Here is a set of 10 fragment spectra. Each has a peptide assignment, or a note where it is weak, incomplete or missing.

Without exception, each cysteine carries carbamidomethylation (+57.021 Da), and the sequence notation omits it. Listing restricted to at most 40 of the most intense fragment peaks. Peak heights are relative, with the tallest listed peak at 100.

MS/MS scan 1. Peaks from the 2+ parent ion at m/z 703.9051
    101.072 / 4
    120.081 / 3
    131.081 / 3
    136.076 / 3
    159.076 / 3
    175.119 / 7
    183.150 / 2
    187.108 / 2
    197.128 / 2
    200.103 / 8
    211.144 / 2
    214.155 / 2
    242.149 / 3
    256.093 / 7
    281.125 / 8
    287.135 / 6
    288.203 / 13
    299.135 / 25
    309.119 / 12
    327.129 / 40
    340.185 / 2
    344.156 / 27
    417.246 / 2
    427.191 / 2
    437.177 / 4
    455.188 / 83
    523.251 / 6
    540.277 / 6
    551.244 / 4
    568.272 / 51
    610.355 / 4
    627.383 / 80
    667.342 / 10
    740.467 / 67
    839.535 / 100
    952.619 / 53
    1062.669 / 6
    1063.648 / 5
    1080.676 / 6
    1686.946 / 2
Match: [Gln->pyro-Glu]-QGSAQIVLPLELR
Assignment confidence: secure, 99%
Molecular formula: C63H107N17O19; Error: +1.9 ppm
Fragment matches: 839.535 = y7, 455.188 = b5, 627.383 = y5, 740.467 = y6, 952.619 = y8, 568.272 = b6, 327.129 = b4, 344.156 = int GSAQ, 299.135 = a4, 288.203 = y2, 309.119 = b4-H2O, 667.342 = b7, 200.103 = int AQ, 175.119 = y1, 256.093 = b3, 540.277 = a6, 287.135 = int SAQ, 1062.669 = y9-H2O, 1080.676 = y9, 1063.648 = y9-NH3, 610.355 = y5-NH3, 437.177 = b5-H2O, 551.244 = b6-NH3, 101.072 = imm Q, 159.076 = int SA, 242.149 = int QI, 131.081 = int SA-CO, 427.191 = a5, 183.150 = int LP-CO, 417.246 = y3, 214.155 = int QI-CO, 211.144 = int LP, 340.185 = int PLE

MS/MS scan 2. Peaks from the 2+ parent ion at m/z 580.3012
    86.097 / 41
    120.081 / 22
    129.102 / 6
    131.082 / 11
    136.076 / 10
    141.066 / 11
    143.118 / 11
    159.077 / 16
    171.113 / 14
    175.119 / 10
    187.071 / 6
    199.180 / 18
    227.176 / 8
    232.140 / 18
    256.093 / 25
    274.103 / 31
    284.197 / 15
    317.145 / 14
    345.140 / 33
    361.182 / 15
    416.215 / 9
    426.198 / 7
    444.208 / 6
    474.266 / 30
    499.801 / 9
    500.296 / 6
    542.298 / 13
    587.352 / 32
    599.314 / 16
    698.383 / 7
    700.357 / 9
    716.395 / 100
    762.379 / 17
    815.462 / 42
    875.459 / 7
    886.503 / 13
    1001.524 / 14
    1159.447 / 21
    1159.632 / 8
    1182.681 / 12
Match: GTDAVEILEGR
Assignment confidence: secure, 99%
Molecular formula: C48H82N14O19; Error: -0.2 ppm
Fragment matches: 716.395 = y6, 815.462 = y7, 86.097 = imm L/I, 345.140 = b4, 587.352 = y5, 274.103 = b3, 474.266 = y4, 256.093 = b3-H2O, 199.180 = int IL-CO, 232.140 = y2, 159.077 = b2, 361.182 = y3, 1001.524 = y9, 171.113 = int AV, 317.145 = a4, 886.503 = y8, 141.066 = b2-H2O, 131.082 = a2, 143.118 = int AV-CO, 175.119 = y1, 416.215 = a5, 227.176 = int IL, 698.383 = y6-H2O, 426.198 = b5-H2O, 187.071 = int DA, 444.208 = b5

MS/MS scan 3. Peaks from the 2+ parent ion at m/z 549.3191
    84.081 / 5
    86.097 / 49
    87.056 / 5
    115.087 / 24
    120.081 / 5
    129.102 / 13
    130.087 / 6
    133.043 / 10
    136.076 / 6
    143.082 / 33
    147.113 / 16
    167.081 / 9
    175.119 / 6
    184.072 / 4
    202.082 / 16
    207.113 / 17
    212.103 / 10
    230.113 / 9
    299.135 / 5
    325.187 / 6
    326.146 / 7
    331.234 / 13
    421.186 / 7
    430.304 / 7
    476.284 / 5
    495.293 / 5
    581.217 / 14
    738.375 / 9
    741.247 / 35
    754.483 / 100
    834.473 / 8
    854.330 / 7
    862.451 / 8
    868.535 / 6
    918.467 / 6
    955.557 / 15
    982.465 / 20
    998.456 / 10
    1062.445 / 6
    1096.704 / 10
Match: AASNPNLVALK
Assignment confidence: uncertain, 50%
Competing matches: AASNPNIVALK - uncertain, 50%
The sequence fits with Ile and with Leu.
Fragment matches, assuming the first: 754.483 = y7, 86.097 = imm L/I, 143.082 = b2, 115.087 = a2, 147.113 = y1, 202.082 = int SN, 955.557 = y9, 331.234 = y3, 129.102 = y1-H2O, 212.103 = b3-H2O, 230.113 = b3, 326.146 = b4-H2O, 430.304 = y4, 325.187 = int PNL, 130.087 = y1-NH3, 299.135 = int SNP, 84.081 = imm K-NH3, 87.056 = imm N, 495.293 = int PNLVA, 184.072 = int SN-H2O

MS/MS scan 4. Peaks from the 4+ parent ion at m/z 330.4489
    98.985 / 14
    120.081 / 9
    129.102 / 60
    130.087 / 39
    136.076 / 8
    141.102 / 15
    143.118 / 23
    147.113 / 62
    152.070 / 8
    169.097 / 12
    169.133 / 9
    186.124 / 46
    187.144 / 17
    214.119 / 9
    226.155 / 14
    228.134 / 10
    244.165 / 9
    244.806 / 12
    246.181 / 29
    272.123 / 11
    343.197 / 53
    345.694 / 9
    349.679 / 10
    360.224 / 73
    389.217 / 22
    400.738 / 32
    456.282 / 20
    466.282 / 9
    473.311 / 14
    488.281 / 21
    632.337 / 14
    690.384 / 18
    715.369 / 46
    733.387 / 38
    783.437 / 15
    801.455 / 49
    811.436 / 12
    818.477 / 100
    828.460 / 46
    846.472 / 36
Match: KPYKDTLINVK
Assignment confidence: secure, 99%
Molecular formula: C61H103N15O17; Error: +0.6 ppm
Fragment matches: 818.477 = a7, 360.224 = y3, 147.113 = y1, 129.102 = y1-H2O, 343.197 = y3-NH3, 186.124 = int NV-CO, 828.460 = b7-H2O, 130.087 = y1-NH3, 733.387 = b6, 846.472 = b7, 246.181 = y2, 389.217 = b3, 456.282 = y4-NH3, 632.337 = b5, 473.311 = y4, 226.155 = b2, 228.134 = int IN, 214.119 = int NV, 136.076 = imm Y

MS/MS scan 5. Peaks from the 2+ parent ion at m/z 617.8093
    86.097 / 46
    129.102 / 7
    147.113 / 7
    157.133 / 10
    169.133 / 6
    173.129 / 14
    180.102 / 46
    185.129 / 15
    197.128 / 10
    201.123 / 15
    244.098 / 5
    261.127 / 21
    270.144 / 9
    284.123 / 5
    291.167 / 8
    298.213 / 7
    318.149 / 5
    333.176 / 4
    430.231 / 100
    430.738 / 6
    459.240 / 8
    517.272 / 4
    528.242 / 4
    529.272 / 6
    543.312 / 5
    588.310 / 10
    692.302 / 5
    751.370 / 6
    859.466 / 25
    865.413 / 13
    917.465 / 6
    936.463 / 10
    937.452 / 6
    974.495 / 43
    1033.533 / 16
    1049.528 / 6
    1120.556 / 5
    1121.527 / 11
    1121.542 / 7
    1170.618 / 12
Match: IM[Oxidation]GPNYIPGEK
Assignment confidence: secure, 99%
Molecular formula: C55H87N13O17S; Error: -1.9 ppm
Fragment matches: 430.231 = y4, 86.097 = imm L/I, 974.495 = y9, 261.127 = b2, 1121.527 = y10, 197.128 = b2-CH4SO, 459.240 = y8^2+, 129.102 = y1-H2O, 147.113 = y1, 917.465 = y8, 543.312 = y5, 692.302 = b6, 284.123 = int PGE, 318.149 = b3, 333.176 = y3

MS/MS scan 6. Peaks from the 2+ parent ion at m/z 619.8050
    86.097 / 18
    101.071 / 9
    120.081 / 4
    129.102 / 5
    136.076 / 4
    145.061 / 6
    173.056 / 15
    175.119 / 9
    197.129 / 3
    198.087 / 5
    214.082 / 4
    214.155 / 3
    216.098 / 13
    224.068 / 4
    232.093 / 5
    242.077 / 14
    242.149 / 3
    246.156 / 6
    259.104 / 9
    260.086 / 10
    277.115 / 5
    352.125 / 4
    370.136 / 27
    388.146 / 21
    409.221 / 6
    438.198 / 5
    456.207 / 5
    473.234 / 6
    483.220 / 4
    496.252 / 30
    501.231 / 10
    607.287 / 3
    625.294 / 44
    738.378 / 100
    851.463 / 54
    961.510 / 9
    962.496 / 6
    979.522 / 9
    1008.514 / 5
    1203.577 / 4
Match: DGSQILESYAR
Assignment confidence: secure, 99%
Molecular formula: C52H83N15O20; Error: +1.3 ppm
Fragment matches: 738.378 = y6, 851.463 = y7, 625.294 = y5, 496.252 = y4, 370.136 = b4-H2O, 388.146 = b4, 86.097 = imm L/I, 173.056 = b2, 242.077 = b3-H2O, 216.098 = int SQ, 501.231 = b5, 260.086 = b3, 101.071 = imm Q, 175.119 = y1, 979.522 = y8, 961.510 = y8-H2O, 145.061 = a2, 409.221 = y3, 473.234 = a5, 962.496 = y8-NH3, 246.156 = y2, 198.087 = int SQ-H2O, 232.093 = a3, 136.076 = imm Y, 483.220 = b5-H2O, 242.149 = int QI, 607.287 = y5-H2O, 214.155 = int QI-CO

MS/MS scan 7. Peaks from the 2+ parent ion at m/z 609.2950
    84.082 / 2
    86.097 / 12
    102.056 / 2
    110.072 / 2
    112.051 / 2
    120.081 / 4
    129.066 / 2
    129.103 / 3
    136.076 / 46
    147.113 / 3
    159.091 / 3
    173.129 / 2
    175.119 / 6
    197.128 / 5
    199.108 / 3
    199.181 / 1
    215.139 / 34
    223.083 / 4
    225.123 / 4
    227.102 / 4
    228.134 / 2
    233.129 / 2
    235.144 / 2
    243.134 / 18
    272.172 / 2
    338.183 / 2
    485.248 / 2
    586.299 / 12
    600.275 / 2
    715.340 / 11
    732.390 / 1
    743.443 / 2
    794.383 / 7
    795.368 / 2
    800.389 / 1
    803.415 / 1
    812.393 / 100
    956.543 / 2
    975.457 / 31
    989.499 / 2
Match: EIYPETFYR
Assignment confidence: secure, 99%
Molecular formula: C58H80N12O17; Error: -0.8 ppm
Fragment matches: 812.393 = y6, 136.076 = imm Y, 215.139 = a2, 975.457 = y7, 243.134 = b2, 586.299 = y4, 86.097 = imm L/I, 715.340 = y5, 794.383 = y6-H2O, 175.119 = y1, 227.102 = int PE, 225.123 = b2-H2O, 120.081 = imm F, 199.108 = int PE-CO, 485.248 = y3, 795.368 = y6-NH3, 102.056 = a1, 338.183 = y2

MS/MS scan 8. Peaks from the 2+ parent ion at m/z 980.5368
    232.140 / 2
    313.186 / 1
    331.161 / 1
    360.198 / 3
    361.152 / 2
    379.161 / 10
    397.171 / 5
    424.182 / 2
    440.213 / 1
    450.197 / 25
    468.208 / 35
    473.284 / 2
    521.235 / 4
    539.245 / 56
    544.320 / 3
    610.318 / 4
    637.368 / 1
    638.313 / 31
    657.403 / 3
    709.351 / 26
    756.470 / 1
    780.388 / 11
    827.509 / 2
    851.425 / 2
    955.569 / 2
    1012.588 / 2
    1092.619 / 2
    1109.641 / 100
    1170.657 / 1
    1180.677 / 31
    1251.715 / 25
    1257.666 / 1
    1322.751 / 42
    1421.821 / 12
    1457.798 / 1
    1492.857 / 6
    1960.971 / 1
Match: [Gln->pyro-Glu]-QPSTAAVAAAPGGAAVLALQGR
Assignment confidence: secure, 99%
Molecular formula: C85H142N26O27; Error: +2.7 ppm
Fragment matches: 1109.641 = y12, 539.245 = b6, 1322.751 = y15, 468.208 = b5, 638.313 = b7, 1180.677 = y13, 709.351 = b8, 1251.715 = y14, 450.197 = b5-H2O, 1421.821 = y16, 780.388 = b9, 379.161 = b4-H2O, 1492.857 = y17, 397.171 = b4, 610.318 = a7, 521.235 = b6-H2O, 544.320 = y5, 657.403 = y6, 360.198 = y3, 851.425 = b10, 473.284 = y4, 232.140 = y2, 1012.588 = y11, 955.569 = y10, 1092.619 = y12-NH3, 827.509 = y8, 756.470 = y7, 440.213 = a5, 313.186 = int ALQ, 331.161 = int STAA

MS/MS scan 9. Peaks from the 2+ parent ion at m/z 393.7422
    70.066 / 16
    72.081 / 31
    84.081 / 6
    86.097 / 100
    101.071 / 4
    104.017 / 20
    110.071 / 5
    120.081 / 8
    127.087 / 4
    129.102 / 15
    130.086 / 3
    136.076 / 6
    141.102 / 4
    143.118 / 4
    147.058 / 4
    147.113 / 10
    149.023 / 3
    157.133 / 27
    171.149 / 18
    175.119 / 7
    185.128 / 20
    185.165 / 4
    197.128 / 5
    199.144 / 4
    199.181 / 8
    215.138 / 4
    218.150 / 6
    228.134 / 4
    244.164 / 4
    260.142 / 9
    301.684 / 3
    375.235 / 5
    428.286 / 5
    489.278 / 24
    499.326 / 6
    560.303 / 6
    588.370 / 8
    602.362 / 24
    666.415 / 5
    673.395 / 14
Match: LAINTVR
Assignment confidence: secure, 99%
Molecular formula: C34H63N11O10; Error: -7.7 ppm
Fragment matches: 86.097 = imm L/I, 72.081 = imm V, 157.133 = a2, 602.362 = y5, 489.278 = y4, 185.128 = b2, 673.395 = y6, 175.119 = y1, 375.235 = y3, 228.134 = int IN, 301.684 = y5^2+

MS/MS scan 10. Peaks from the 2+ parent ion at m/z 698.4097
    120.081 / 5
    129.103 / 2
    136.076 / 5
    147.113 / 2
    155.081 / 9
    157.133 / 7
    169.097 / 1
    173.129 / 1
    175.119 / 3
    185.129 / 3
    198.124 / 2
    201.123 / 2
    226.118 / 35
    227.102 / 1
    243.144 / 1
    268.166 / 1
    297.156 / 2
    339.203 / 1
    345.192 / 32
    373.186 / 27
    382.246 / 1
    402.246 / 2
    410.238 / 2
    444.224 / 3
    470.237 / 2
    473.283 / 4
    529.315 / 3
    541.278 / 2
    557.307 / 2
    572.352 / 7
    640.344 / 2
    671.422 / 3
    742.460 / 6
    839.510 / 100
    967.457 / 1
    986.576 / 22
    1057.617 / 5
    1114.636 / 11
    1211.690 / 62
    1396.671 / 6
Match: ALPGAFPAVVAGAVR
Assignment confidence: secure, 99%
Molecular formula: C65H106N18O16; Error: +1.0 ppm
Fragment matches: 839.510 = y9, 1211.690 = y13, 226.118 = int PGA, 373.186 = int PGAF, 986.576 = y10, 1114.636 = y12, 155.081 = int PG, 157.133 = a2, 572.352 = y6, 742.460 = y8, 1057.617 = y11, 120.081 = imm F, 473.283 = y5, 671.422 = y7, 175.119 = y1, 529.315 = y11^2+, 185.129 = b2, 557.307 = b6, 402.246 = y4, 410.238 = b5, 470.237 = int PGAFP, 541.278 = int PGAFPA, 268.166 = int LPG, 382.246 = a5, 339.203 = b4, 169.097 = int PA

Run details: The sample is from Arabidopsis thaliana. The proteins underwent trypsin digestion. Recorded on Q Exactive HF. Fragment peaks have been charge-reduced to 1+ wherever their charge could be determined.